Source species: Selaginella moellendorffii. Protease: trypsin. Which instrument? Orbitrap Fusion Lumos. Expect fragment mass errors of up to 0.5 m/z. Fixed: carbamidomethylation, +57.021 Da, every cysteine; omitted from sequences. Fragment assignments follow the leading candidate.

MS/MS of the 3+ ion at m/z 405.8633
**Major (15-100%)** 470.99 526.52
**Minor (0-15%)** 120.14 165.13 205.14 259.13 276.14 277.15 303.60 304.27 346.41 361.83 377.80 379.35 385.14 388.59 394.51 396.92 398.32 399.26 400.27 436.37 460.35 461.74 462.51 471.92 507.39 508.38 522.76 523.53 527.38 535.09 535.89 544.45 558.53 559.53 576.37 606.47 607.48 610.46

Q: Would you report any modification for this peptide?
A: No.

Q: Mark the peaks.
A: 398.32 is y(3) +HNK | 377.80 is y(6)^2 +NLE | 470.99 is y(8)^2 +GE | 535.09 is y(9)^2 +Q | 276.14 is b(2) +FQ | 576.37 is b(5) +GEN | 526.52 is b(9)-H2O^2 or y(9)-NH3^2

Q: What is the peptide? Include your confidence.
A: FQGENLEHNK (0.99)

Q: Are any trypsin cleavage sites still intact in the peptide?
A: There are none.

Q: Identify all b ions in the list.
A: b2 and b5.

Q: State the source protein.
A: NADP-dependent oxidoreductase domain-containing protein (SELMODRAFT_148322, D8RMC7), residues 232 to 241; number of other genes with the same peptide: 3.

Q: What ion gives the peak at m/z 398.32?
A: The ion observed at m/z 398.32 is y(3). It represents the last 3 residues (HNK), charge 1+.